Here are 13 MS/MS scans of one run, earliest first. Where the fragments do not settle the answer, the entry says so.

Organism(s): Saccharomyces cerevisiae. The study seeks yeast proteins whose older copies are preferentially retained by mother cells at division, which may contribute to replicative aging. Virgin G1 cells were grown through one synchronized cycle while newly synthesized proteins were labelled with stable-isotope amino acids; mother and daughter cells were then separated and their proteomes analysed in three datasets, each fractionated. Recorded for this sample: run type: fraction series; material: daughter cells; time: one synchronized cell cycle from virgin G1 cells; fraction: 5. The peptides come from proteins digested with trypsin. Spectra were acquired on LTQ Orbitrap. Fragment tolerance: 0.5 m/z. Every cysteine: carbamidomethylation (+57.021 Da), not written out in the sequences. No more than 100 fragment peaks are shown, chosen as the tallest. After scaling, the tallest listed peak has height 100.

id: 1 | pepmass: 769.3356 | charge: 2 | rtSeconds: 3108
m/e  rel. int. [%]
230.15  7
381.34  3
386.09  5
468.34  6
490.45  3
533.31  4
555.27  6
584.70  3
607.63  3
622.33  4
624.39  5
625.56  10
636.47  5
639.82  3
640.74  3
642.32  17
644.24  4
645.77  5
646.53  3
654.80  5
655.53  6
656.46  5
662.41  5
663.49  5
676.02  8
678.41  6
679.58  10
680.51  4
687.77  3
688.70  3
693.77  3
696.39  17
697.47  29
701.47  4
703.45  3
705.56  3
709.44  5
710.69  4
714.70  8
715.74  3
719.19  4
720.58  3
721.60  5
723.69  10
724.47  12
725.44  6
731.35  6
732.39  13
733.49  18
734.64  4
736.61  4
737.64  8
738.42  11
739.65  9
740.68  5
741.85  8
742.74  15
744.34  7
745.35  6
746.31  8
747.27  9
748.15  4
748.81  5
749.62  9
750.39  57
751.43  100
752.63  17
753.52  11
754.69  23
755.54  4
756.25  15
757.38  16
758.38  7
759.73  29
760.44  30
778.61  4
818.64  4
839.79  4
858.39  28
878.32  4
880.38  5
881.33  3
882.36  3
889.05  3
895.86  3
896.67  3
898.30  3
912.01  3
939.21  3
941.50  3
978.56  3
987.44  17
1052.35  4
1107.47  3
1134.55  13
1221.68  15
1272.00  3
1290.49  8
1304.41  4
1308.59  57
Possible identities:
1) TQSSFESESSSFSK (prob. 0.99)
PTMs: none | Error: -0.9 ppm | Cleavages seen: 9 of 13 | Neutral mass: 1536.657 Da | Order taken from the database: T1-Q2, S7-E8, F12-K14
Peak annotations: 381.34 is y3, 468.34 is y4, 555.27 is y5, 642.32 is y6, 858.39 is y8, 987.44 is y9, 1134.55 is y10, 1221.68 is y11, 1308.59 is y12, 230.15 is b2, 624.39 is y6-H2O, 1290.49 is y12-H2O, 533.31 is b5-H2O, 750.39 is b7-NH3, 878.32 is b8-H2O, 1052.35 is b10-H2O, 760.44 is parent-H2O²⁺

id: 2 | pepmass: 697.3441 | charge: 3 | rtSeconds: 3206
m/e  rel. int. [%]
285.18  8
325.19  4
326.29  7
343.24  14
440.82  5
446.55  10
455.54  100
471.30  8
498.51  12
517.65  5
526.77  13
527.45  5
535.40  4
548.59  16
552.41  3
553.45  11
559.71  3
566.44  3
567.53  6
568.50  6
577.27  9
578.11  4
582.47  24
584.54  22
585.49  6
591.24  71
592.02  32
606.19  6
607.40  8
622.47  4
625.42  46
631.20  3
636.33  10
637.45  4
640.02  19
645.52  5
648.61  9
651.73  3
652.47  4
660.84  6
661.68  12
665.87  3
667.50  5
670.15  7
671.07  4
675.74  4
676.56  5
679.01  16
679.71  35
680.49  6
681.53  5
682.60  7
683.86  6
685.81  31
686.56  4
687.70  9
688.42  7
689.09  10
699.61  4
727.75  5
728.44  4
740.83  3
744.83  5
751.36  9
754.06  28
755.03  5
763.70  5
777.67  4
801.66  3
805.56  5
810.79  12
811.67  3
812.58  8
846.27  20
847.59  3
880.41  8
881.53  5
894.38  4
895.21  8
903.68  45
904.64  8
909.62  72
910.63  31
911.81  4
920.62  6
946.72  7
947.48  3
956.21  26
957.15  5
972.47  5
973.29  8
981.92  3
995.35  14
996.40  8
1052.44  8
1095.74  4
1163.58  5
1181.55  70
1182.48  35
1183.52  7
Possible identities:
1) FHDHVDEDGEPIDIKPVK (prob. 0.99)
PTMs: none | Error: -0.6 ppm | Cleavages seen: 13 of 17 | Neutral mass: 2089.010 Da | Order taken from the database: F1-H2, H4-V5, P16-K18
Peak annotations: 343.24 is y3, 471.30 is y4, 584.54 is y5, 699.61 is y6, 812.58 is y7, 909.62 is y8, 455.54 is y8²⁺, 1095.74 is y10, 548.59 is y10²⁺, 846.27 is y15²⁺, 903.68 is y16²⁺, 285.18 is b2, 636.33 is b5, 751.36 is b6, 880.41 is b7, 995.35 is b8, 498.51 is b8²⁺, 1052.44 is b9, 526.77 is b9²⁺, 1181.55 is b10, 591.24 is b10²⁺, 640.02 is b11²⁺, 754.06 is b13²⁺, 810.79 is b14²⁺, 582.47 is b10-H2O²⁺, 585.49 is y5 13C, 637.45 is b5 13C, 881.53 is b7 13C, 910.63 is y8 13C, 996.40 is b8 13C, 1182.48 is b10 13C

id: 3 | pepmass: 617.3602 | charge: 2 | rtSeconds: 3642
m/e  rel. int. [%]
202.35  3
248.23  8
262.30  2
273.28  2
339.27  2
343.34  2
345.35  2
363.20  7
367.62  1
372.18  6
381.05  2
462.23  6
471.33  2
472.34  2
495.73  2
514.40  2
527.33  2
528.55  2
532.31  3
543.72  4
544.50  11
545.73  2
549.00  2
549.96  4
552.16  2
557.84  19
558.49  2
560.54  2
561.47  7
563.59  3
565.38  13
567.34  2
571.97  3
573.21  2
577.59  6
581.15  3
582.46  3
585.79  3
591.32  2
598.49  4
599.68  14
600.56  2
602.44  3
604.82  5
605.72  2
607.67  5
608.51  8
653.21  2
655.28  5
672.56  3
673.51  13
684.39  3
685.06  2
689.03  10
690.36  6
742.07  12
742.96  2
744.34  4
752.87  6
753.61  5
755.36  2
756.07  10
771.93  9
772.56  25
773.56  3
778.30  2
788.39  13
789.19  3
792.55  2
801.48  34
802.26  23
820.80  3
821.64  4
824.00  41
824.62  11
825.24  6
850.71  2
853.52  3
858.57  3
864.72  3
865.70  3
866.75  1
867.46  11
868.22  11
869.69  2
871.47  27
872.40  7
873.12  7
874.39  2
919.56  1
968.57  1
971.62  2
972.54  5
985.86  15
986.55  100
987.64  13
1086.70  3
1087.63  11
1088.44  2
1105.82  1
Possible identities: not identified
Neutral mass: 1232.706 Da

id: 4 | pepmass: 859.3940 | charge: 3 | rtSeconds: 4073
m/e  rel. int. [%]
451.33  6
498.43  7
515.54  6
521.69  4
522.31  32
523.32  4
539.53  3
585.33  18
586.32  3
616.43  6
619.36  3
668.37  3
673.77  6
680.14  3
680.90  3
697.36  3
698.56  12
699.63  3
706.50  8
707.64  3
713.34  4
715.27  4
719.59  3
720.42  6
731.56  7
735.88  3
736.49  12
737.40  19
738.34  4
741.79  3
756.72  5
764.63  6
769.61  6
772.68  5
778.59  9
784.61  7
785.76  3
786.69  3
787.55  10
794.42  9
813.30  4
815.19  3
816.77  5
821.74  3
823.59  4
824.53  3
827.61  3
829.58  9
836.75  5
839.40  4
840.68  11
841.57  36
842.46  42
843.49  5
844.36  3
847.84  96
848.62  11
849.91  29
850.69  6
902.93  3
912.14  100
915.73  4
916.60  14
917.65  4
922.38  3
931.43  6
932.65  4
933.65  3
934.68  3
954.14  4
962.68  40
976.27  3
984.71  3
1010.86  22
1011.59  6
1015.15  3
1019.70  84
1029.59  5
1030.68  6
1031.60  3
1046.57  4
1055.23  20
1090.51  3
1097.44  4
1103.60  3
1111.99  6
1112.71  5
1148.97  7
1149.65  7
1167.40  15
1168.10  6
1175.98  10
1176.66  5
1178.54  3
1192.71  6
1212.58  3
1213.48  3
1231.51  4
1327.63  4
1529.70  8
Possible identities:
1) QPQNANTPTYDDSDISMISHVSR (prob. 0.99)
PTMs: none | Error: -0.3 ppm | Cleavages seen: 12 of 22 | Neutral mass: 2575.160 Da | Order taken from the database: Q1-P2, Q3-N4, P8-Y10, D11-D14, H20-R23
Peak annotations: 498.43 is y4, 585.33 is y5, 698.56 is y6, 829.58 is y7, 916.60 is y8, 1029.59 is y9, 731.56 is y13²⁺, 912.14 is y16²⁺, 962.68 is y17²⁺, 1019.70 is y18²⁺, 1055.23 is y19²⁺, 1175.98 is y21²⁺, 1010.86 is y18-H2O²⁺, 1167.40 is y21-H2O²⁺, 778.59 is y21-H2O³⁺, 522.31 is b5-NH3, 736.49 is b7-H2O, 737.40 is b7-NH3, 523.32 is b5-NH3 13C, 586.32 is y5 13C, 699.63 is y6 13C, 738.34 is b7-NH3 13C, 917.65 is y8 13C

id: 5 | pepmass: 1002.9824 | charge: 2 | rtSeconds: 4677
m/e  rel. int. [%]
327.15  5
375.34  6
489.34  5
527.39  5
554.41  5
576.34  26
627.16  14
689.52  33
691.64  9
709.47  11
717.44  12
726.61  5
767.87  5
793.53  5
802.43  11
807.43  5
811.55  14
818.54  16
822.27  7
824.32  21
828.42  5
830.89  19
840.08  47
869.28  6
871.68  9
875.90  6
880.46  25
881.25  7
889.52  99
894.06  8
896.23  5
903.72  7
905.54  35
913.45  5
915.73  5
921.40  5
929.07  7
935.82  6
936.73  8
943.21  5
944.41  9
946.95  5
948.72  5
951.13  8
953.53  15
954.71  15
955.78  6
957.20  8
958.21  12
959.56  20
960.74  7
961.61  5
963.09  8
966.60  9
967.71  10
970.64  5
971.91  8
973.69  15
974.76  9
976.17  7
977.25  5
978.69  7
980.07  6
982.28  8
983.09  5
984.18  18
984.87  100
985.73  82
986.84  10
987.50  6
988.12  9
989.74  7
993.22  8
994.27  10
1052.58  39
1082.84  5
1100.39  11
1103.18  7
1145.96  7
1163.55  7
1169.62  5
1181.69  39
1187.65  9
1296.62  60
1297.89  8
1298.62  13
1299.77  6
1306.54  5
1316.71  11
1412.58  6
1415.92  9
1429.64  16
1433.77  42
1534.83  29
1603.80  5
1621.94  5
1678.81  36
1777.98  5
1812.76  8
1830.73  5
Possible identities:
1) NIVGSTHDEFSELSNSIR (prob. 0.99)
PTMs: none | Error: -2.3 ppm | Cleavages seen: 14 of 17 | Neutral mass: 2003.950 Da | Order taken from the database: N1-I2, S16-R18
Peak annotations: 375.34 is y3, 489.34 is y4, 576.34 is y5, 689.52 is y6, 818.54 is y7, 905.54 is y8, 1052.58 is y9, 1181.69 is y10, 1296.62 is y11, 1433.77 is y12, 717.44 is y12²⁺, 1534.83 is y13, 767.87 is y13²⁺, 1621.94 is y14, 811.55 is y14²⁺, 1678.81 is y15, 840.08 is y15²⁺, 1777.98 is y16, 889.52 is y16²⁺, 327.15 is b3, 709.47 is b7, 824.32 is b8, 953.53 is b9, 1187.65 is b11, 1316.71 is b12, 1429.64 is b13, 1163.55 is y10-H2O, 1603.80 is y14-H2O, 802.43 is y14-H2O²⁺, 880.46 is y16-H2O²⁺, 554.41 is b6-H2O, 807.43 is b8-NH3, 1169.62 is b11-H2O, 1298.62 is b12-H2O, 994.27 is parent-H2O²⁺, 1299.77 is b12-H2O 13C

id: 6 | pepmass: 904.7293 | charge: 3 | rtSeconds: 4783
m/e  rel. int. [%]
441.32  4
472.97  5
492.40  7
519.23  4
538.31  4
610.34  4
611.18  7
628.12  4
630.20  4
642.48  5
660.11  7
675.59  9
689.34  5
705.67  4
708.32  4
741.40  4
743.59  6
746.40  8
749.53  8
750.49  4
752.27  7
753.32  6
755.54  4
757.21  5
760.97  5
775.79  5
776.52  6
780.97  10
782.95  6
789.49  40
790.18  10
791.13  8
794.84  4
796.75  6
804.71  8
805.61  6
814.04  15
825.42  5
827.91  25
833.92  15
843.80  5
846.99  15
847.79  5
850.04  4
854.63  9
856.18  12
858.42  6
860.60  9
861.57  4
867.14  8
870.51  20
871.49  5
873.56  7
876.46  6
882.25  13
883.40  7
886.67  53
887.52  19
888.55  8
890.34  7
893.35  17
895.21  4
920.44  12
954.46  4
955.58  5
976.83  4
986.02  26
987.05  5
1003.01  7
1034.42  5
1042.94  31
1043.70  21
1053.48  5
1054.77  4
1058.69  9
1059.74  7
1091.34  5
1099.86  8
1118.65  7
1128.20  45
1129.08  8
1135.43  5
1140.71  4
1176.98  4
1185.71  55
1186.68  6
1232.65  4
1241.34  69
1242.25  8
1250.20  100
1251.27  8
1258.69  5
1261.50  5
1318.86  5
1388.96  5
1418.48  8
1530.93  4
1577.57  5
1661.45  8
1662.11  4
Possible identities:
1) NVEDGLNMFDGSDHQYFHSISSGR (prob. 0.99)
PTMs: none | Error: -0.4 ppm | Cleavages seen: 12 of 23 | Neutral mass: 2711.166 Da | Order taken from the database: G5-L6, N7-M8, F9-D10, S12-Q15, F17-S19, I20-S22, G23-R24
Peak annotations: 519.23 is y5, 890.34 is y8, 1053.48 is y9, 760.97 is y13²⁺, 1577.57 is y14, 789.49 is y14²⁺, 920.44 is y16²⁺, 1042.94 is y18²⁺, 1128.20 is y20²⁺, 1185.71 is y21²⁺, 1250.20 is y22²⁺, 833.92 is y22³⁺, 867.14 is y23³⁺, 1135.43 is b10, 1241.34 is b22²⁺, 610.34 is b6-H2O, 827.91 is b22³⁺ or y22-H2O³⁺, 846.99 is y15²⁺ or b23³⁺

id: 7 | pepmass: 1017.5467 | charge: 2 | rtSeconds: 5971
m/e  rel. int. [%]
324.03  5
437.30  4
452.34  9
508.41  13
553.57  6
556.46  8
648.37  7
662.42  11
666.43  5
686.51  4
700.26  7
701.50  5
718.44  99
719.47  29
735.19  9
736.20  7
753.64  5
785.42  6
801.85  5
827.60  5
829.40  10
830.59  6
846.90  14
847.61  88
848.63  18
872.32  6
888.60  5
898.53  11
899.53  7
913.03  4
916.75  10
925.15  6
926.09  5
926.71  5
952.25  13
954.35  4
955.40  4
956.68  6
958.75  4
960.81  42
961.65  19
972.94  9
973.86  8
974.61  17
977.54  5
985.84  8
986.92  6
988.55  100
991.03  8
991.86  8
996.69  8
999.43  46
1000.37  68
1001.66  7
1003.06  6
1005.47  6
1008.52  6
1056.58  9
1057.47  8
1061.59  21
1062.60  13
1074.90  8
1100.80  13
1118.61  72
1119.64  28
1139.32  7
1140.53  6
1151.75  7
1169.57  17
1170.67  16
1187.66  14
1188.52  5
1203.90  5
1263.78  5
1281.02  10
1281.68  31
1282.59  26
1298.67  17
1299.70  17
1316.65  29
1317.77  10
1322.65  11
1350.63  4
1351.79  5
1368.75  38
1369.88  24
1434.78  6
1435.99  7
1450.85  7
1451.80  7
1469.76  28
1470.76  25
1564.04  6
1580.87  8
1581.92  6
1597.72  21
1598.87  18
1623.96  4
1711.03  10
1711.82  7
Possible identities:
1) IPLLQTSYGTIEPLGFER (prob. 0.99)
PTMs: none | Error: -2.2 ppm | Cleavages seen: 11 of 17 | Neutral mass: 2033.079 Da | Order taken from the database: P2-L3, T10-I11, P13-L14, G15-R18
Peak annotations: 508.41 is y4, 718.44 is y6, 847.61 is y7, 1061.59 is y9, 1118.61 is y10, 1281.68 is y11, 1368.75 is y12, 1469.76 is y13, 1597.72 is y14, 1711.03 is y15, 960.81 is y17²⁺, 437.30 is b4, 666.43 is b6, 1187.66 is b11, 1316.65 is b12, 829.40 is y7-H2O, 1263.78 is y11-H2O, 1350.63 is y12-H2O, 1451.80 is y13-H2O, 1580.87 is y14-NH3, 952.25 is y17-H2O²⁺, 648.37 is b6-H2O, 898.53 is b8-H2O, 956.68 is b9-NH3, 1056.58 is b10-H2O, 1298.67 is b12-H2O, 888.60 is a8, 719.47 is y6 13C, 830.59 is y7-H2O 13C, 848.63 is y7 13C, 1062.60 is y9 13C, 1119.64 is y10 13C, 1188.52 is b11 13C, 1282.59 is y11 13C, 1317.77 is b12 13C, 1369.88 is y12 13C, 1470.76 is y13 13C, 1581.92 is y14-NH3 13C, 1598.87 is y14 13C

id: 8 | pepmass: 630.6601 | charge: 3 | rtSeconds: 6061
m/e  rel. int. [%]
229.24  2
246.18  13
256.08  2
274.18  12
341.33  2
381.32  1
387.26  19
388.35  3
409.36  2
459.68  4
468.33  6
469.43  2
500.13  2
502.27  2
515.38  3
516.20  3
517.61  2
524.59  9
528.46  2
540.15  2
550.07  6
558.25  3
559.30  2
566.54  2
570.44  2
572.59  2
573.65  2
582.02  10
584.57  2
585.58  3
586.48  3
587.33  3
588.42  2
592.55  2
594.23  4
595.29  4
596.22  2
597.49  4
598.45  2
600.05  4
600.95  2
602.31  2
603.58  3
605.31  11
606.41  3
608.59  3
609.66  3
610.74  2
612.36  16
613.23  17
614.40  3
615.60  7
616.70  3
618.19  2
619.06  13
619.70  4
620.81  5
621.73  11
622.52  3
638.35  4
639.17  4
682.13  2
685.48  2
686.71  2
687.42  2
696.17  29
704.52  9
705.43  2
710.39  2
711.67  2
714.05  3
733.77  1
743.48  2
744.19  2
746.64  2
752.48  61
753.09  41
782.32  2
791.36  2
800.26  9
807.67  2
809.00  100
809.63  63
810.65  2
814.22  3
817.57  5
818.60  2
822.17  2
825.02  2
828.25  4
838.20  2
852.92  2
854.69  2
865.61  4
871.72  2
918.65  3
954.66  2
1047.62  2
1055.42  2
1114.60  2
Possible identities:
1) CLILDLDETLVHSSFK (prob. 0.99)
PTMs: only the fixed ones | Error: -1.0 ppm | Cleavages seen: 11 of 15 | Neutral mass: 1888.958 Da | Order taken from the database: D5-L6, S13-K16
Peak annotations: 468.33 is y4, 605.31 is y5, 704.52 is y6, 817.57 is y7, 918.65 is y8, 524.59 is y9²⁺, 582.02 is y10²⁺, 696.17 is y12²⁺, 752.48 is y13²⁺, 809.00 is y14²⁺, 865.61 is y15²⁺, 274.18 is b2, 387.26 is b3, 800.26 is y14-H2O²⁺, 246.18 is a2, 388.35 is b3 13C, 469.43 is y4 13C, 606.41 is y5 13C, 705.43 is y6 13C, 818.60 is y7 13C

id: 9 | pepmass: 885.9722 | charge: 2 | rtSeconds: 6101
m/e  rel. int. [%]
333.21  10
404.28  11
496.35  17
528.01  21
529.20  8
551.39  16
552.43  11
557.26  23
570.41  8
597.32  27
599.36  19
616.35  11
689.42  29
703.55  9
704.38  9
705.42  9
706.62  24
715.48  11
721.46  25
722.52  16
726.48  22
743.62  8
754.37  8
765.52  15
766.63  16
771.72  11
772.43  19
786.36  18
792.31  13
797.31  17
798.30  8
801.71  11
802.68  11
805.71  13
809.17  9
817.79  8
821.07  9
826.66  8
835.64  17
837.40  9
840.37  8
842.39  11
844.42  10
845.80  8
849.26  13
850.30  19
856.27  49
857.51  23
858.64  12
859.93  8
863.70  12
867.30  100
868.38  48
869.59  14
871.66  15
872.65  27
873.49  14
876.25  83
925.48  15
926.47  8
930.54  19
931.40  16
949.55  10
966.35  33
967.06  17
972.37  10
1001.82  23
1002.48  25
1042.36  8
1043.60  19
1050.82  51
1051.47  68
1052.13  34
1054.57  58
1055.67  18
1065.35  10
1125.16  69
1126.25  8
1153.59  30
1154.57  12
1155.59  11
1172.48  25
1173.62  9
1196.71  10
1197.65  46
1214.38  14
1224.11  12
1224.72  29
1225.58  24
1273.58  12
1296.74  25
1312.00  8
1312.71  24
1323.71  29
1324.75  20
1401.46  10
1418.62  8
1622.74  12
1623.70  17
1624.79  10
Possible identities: none found
Neutral mass: 1769.930 Da

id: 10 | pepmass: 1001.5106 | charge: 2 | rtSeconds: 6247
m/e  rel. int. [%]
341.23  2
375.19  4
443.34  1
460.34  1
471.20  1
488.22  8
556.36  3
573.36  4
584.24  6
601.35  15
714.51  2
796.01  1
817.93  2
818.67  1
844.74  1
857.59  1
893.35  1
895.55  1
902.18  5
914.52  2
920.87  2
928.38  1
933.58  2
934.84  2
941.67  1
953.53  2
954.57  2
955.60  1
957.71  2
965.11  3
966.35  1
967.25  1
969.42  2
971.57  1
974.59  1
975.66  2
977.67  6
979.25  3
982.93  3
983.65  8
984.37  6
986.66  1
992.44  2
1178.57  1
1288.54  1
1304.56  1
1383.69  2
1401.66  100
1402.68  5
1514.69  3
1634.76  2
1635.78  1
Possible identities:
1) FINLIPFENSIYTSESK (prob. 0.99)
PTMs: none | Error: -1.4 ppm | Cleavages seen: 4 of 16 | Neutral mass: 2001.007 Da | Order taken from the database: F1-N3, P6-N9, S10-K17
Peak annotations: 914.52 is y8, 1401.66 is y12, 1514.69 is y13, 375.19 is b3, 488.22 is b4, 601.35 is b5, 584.24 is b5-NH3, 573.36 is a5, 992.44 is parent-H2O²⁺, 1402.68 is y12 13C

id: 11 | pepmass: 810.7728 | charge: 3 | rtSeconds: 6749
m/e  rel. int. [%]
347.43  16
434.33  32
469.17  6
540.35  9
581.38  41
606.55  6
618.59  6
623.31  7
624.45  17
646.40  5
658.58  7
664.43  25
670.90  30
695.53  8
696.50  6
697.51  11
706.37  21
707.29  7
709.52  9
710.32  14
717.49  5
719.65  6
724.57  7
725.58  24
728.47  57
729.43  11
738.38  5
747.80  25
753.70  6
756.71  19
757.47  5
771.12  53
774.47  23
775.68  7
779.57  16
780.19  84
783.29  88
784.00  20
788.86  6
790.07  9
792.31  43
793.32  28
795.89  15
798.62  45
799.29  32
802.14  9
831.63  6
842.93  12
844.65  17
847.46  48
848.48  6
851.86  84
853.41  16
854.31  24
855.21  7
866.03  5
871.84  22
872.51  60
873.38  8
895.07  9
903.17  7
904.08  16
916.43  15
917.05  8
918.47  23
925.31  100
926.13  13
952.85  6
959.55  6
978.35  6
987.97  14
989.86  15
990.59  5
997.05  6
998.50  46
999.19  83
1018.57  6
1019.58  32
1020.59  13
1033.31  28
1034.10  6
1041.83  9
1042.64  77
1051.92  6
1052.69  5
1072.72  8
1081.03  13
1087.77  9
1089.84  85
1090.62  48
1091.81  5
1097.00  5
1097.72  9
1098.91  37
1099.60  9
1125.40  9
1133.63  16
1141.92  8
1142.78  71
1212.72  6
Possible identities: none found
Neutral mass: 2429.297 Da

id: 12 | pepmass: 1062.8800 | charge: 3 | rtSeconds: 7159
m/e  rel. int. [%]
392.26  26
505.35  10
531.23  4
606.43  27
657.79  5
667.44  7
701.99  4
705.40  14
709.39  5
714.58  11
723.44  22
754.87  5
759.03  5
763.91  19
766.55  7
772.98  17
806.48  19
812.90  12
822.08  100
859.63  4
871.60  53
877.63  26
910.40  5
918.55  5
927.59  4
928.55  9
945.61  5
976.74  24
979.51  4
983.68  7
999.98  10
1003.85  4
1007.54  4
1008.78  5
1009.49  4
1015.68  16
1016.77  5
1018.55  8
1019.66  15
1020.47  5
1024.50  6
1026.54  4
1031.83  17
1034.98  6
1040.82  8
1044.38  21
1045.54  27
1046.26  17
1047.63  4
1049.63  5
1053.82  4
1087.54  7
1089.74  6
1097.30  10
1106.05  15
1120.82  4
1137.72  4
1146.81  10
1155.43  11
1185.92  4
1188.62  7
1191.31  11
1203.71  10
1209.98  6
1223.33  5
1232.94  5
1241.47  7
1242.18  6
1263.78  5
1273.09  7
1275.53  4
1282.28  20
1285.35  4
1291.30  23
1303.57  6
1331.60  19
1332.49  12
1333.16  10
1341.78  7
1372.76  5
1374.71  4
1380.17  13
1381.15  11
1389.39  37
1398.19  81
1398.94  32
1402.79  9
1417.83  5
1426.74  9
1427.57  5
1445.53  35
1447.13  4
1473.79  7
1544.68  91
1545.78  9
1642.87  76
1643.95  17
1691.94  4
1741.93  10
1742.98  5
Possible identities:
1) AAPESEKDTSATSGIVPTLQNIVATVTLGCR (prob. 0.99)
PTMs: only the fixed ones | Error: -1.8 ppm | Cleavages seen: 16 of 30 | Neutral mass: 3185.618 Da | Order taken from the database: P3-A11, G14-I15, P17-L19, G29-R31
Peak annotations: 392.26 is y3, 505.35 is y4, 606.43 is y5, 705.40 is y6, 806.48 is y7, 877.63 is y8, 976.74 is y9, 1089.74 is y10, 1203.71 is y11, 1331.60 is y12, 1642.87 is y15, 822.08 is y15²⁺, 1741.93 is y16, 871.60 is y16²⁺, 999.98 is y19²⁺, 1015.68 is y29³⁺, 1087.54 is b11, 1188.62 is b12, 1275.53 is b13, 1445.53 is b15, 723.44 is b15²⁺, 1544.68 is b16, 772.98 is b16²⁺, 1049.63 is b21²⁺, 1106.05 is b22²⁺, 1191.31 is b24²⁺, 1291.30 is b26²⁺, 1341.78 is b27²⁺, 1398.19 is b28²⁺, 714.58 is b15-H2O²⁺, 763.91 is b16-H2O²⁺, 1040.82 is b21-H2O²⁺, 1097.30 is b22-H2O²⁺, 1146.81 is b23-H2O²⁺, 1282.28 is b26-H2O²⁺, 1389.39 is b28-H2O²⁺, 1426.74 is b29²⁺ or y13-H2O, 1332.49 is y12 13C, 1643.95 is y15 13C

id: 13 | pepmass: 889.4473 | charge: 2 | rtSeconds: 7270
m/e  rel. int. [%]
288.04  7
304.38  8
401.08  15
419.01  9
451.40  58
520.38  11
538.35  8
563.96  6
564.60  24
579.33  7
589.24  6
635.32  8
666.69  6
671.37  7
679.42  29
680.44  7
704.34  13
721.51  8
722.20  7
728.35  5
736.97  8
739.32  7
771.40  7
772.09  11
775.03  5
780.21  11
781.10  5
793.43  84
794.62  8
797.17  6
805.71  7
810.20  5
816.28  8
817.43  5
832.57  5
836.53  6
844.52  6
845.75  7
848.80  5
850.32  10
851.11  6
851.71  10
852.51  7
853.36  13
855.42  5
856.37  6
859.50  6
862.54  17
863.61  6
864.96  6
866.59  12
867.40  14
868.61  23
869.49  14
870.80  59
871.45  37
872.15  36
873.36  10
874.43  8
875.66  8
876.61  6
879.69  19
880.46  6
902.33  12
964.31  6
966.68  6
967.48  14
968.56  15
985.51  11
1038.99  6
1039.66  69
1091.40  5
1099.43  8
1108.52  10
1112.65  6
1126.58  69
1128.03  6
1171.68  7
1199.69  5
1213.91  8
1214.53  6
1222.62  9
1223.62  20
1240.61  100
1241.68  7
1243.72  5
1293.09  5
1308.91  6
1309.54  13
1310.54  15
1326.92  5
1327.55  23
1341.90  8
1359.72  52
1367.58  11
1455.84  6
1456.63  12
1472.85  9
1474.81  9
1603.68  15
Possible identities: no confident match
Neutral mass: 1776.880 Da